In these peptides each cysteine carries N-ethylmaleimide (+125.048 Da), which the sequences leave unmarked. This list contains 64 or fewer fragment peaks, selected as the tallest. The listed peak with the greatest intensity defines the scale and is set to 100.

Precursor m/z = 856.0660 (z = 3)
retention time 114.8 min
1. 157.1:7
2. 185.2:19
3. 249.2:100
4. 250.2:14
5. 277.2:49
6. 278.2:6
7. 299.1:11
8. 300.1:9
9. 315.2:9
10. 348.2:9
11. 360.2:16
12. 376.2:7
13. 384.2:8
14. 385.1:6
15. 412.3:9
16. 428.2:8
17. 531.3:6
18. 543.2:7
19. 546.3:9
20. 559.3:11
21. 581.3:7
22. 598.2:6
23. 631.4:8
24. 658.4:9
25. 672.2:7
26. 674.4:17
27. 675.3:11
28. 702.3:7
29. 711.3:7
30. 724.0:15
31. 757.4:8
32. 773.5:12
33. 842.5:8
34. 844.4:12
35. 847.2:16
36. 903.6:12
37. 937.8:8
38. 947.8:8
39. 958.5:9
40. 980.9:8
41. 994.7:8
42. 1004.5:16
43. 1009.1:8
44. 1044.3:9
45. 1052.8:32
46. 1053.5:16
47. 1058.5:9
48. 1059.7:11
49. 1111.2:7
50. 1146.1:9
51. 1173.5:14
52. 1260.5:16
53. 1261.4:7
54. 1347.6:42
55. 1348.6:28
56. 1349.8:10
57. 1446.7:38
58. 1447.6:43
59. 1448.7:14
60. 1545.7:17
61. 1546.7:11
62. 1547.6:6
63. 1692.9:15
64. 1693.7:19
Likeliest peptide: YLADPSNLFVVSSDFCHWGQR
How sure: 99%
Also possible: none found
Modifications: only the fixed ones; Elemental formula: C117H164N30O34S; Calculated monoisotopic mass: 2565.1747 Da; Precursor error: +0.6 ppm; Intensity explained: 60%; Precursor neutral mass: 2565.176 Da
Peak identities:
1. 157.1:7 (y1-H2O)
2. 185.2:19 (n/a)
3. 249.2:100 (a2)
4. 250.2:14 (n/a)
5. 277.2:49 (b2)
6. 278.2:6 (n/a)
7. 299.1:11 (n/a)
8. 300.1:9 (n/a)
9. 315.2:9 (n/a)
10. 348.2:9 (b3)
11. 360.2:16 (y3)
12. 376.2:7 (n/a)
13. 384.2:8 (n/a)
14. 385.1:6 (n/a)
15. 412.3:9 (n/a)
16. 428.2:8 (n/a)
17. 531.3:6 (n/a)
18. 543.2:7 (b5-NH3)
19. 546.3:9 (y4)
20. 559.3:11 (n/a)
21. 581.3:7 (n/a)
22. 598.2:6 (n/a)
23. 631.4:8 (n/a)
24. 658.4:9 (n/a)
25. 672.2:7 (n/a)
26. 674.4:17 (y10^2+)
27. 675.3:11 (n/a)
28. 702.3:7 (y17^3+)
29. 711.3:7 (n/a)
30. 724.0:15 (y11^2+)
31. 757.4:8 (n/a)
32. 773.5:12 (y12^2+)
33. 842.5:8 (n/a)
34. 844.4:12 (n/a)
35. 847.2:16 (y13^2+)
36. 903.6:12 (y14^2+)
37. 937.8:8 (n/a)
38. 947.8:8 (n/a)
39. 958.5:9 (n/a)
40. 980.9:8 (n/a)
41. 994.7:8 (n/a)
42. 1004.5:16 (n/a)
43. 1009.1:8 (n/a)
44. 1044.3:9 (n/a)
45. 1052.8:32 (y17^2+)
46. 1053.5:16 (n/a)
47. 1058.5:9 (y7)
48. 1059.7:11 (n/a)
49. 1111.2:7 (n/a)
50. 1146.1:9 (n/a)
51. 1173.5:14 (y8)
52. 1260.5:16 (y9)
53. 1261.4:7 (y9 iso1)
54. 1347.6:42 (y10)
55. 1348.6:28 (y10 iso1)
56. 1349.8:10 (n/a)
57. 1446.7:38 (y11)
58. 1447.6:43 (y11 iso1)
59. 1448.7:14 (n/a)
60. 1545.7:17 (y12)
61. 1546.7:11 (y12 iso1)
62. 1547.6:6 (n/a)
63. 1692.9:15 (y13)
64. 1693.7:19 (n/a)

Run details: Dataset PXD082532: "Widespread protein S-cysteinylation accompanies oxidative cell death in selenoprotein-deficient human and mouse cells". Species listed for the study: Homo sapiens and Mus musculus. Proteolytic enzyme: trypsin. Peptides were fragmented with HCD and the spectra were recorded on Orbitrap Fusion Lumos. Expect fragment mass errors of up to 0.5 m/z.